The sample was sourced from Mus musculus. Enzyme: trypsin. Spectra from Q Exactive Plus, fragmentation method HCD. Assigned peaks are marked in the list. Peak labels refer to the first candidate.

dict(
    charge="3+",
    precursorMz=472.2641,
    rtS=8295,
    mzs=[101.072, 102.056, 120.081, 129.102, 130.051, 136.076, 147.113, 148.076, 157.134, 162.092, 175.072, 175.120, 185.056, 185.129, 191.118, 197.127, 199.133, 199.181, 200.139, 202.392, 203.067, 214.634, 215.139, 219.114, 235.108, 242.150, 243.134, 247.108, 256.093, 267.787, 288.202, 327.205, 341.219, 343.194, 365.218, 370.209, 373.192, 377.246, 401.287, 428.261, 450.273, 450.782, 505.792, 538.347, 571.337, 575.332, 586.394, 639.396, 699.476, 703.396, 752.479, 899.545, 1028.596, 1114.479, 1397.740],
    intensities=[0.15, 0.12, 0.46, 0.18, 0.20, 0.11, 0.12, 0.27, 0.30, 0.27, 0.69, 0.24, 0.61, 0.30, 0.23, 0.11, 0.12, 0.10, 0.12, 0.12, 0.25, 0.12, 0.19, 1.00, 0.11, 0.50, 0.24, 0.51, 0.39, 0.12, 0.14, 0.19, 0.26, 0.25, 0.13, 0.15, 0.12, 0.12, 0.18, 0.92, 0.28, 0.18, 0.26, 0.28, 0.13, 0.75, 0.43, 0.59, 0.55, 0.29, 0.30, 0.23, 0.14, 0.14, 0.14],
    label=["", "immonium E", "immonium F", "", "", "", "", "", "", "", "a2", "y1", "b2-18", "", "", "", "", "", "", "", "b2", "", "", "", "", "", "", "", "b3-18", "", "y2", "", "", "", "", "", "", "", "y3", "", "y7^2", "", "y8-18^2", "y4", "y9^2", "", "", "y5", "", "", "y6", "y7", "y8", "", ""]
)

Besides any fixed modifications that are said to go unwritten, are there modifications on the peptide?
No, nothing to report.

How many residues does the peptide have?
It contains 12 residues.

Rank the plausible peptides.
#1 DSALEFLTHLIR (firm, 99%)

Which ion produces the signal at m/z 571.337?
The peak at m/z 571.337 is assigned to y9^2, which represents the last 9 residues (LEFLTHLIR), charge 2+.

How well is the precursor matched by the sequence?
m/z (calc) = 472.2611; error = +6.3 ppm.

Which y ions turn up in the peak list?
y1, y2, y3, y4, y5, y6, y7, y8 and y9.

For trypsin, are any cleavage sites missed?
Count: 0.